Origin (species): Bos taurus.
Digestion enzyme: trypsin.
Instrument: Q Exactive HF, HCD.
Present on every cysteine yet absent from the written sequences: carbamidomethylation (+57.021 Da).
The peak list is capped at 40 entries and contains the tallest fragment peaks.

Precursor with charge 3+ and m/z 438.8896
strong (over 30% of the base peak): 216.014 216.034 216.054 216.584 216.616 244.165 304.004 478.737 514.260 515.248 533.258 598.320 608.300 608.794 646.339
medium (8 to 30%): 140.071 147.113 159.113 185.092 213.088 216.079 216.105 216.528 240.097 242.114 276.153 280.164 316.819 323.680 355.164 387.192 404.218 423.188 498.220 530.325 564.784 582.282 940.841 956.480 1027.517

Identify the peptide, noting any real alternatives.
  VSTADDKPEQPK, 0.99

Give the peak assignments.
147.113: y1 | 159.113: a2 | 244.165: y2 | 355.164: int(PEQ) | 478.737: y8^2 | 514.260: y9^2 | 564.784: y10^2 | 598.320: y5 | 608.300: y11^2 | 956.480: y8 | 1027.517: y9

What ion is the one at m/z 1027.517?
Assignment for m/z 1027.517: y9, i.e. the last 9 residues (ADDKPEQPK), charge 1+.